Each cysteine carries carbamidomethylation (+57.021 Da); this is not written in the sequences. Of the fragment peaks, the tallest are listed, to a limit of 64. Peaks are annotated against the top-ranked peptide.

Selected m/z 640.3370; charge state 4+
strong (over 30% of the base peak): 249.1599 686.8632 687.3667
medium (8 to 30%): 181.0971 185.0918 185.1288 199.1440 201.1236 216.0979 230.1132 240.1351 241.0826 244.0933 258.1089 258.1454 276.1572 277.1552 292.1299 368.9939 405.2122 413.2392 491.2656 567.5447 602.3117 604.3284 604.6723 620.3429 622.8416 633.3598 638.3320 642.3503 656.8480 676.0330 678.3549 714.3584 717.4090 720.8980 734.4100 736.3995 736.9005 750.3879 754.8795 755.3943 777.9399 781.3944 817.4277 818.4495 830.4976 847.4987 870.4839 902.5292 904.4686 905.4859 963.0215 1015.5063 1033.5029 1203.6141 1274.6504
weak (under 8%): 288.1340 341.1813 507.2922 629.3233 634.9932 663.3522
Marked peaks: 276.16: y2, 633.36: y5, 734.41: y6, 847.50: y7, 656.85: y12 2+, 720.90: y13 2+, 905.49: y17 2+, 277.16: b2, 405.21: b3, 258.15: y2-H2O, 904.47: b17-NH3 2+, 249.16: a2, 258.11: int AEG
Peptide call: LYQETNANAIKAEGAHITPFIEK - probable
Calculated mass: 2557.3177 Da | Precursor mass error: +0.5 ppm | Explained intensity: 32% | Backbone bonds with an ion: 9 of 22 | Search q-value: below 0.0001 | Order not fixed by the main ion series: L1-Y2, E4-N6, A7-I10, A12-H16, P19-I21, E22-K23

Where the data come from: Sample: Staphylococcus aureus. Sample details: material: cytoplasmic proteins; method: label-free nanoLC-MS/MS. Protease: trypsin.